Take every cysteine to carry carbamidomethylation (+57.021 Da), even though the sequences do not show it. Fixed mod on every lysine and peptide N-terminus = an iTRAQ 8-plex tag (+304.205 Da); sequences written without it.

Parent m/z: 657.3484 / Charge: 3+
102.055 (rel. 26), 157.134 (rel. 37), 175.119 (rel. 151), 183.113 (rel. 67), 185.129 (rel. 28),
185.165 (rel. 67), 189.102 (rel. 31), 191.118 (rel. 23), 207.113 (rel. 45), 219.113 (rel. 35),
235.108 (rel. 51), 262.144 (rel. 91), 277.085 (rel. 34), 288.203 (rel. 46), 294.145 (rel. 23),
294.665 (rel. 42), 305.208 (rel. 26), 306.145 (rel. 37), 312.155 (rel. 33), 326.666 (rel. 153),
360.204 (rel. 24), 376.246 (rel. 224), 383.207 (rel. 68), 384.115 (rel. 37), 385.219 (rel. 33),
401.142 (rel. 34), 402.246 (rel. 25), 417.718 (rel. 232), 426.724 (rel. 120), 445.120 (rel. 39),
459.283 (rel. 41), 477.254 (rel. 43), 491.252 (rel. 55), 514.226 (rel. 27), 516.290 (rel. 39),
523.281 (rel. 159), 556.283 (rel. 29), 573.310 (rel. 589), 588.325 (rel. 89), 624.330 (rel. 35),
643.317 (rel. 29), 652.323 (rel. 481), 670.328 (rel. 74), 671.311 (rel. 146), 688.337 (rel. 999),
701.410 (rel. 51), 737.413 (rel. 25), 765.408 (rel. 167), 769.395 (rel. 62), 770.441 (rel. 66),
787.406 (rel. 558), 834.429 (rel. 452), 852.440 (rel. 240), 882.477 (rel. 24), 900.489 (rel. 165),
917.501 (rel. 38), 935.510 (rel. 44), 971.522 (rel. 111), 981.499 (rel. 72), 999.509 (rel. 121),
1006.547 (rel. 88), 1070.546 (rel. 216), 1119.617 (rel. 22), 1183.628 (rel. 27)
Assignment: AM[Oxidation]ELSFALVN[Deamidated]GNNIR (99%)
Mods: oxidation on M2 and deamidation on N10
Error: -0.6 ppm
Backbone bonds with an ion: 14 of 14
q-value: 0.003
Protein match: AP-1 complex subunit gamma (Ap1g1, A0A8I5Y697)
Residues: 393-407
Stretches of unproven order: none
Annotated peaks:
y1 175.119
y2 288.203
y3 402.246
y4 516.290
y5 573.310
y6 688.337
y7 787.406
y8 900.489
y9 971.522
b1 376.246
b2 523.281
b3 652.323
b4 765.408
b5 852.440
b6 999.509
b7 1070.546
b8 1183.628
y3-NH3 385.219
y5-NH3 556.283
y6-NH3 671.311
b2-CH4SO 459.283
b3-CH4SO 588.325
b4-CH4SO 701.410
b5-H2O 834.429
b6-CH4SO 935.510
b6-H2O 981.499
b7-CH4SO 1006.547
b8-CH4SO 1119.617
a3 624.330
a4 737.413
int AL-CO 157.134
int AL 185.129
int FA-CO 191.118
int SF-CO 207.113
int FA 219.113
int SF 235.108
int M[Oxidation]E 277.085
int SFA 306.145
int N[Deamidated]GNN 401.142
imm E 102.055
intact tag 305.208

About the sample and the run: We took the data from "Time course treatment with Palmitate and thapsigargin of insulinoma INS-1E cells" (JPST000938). The biological source of the sample is Rattus rattus. Experimental condition: material: INS-1E insulinoma cells; strain: INS-1E. The peptides result from digestion with trypsin. Fragment spectra were generated by HCD and measured on LTQ Orbitrap Velos.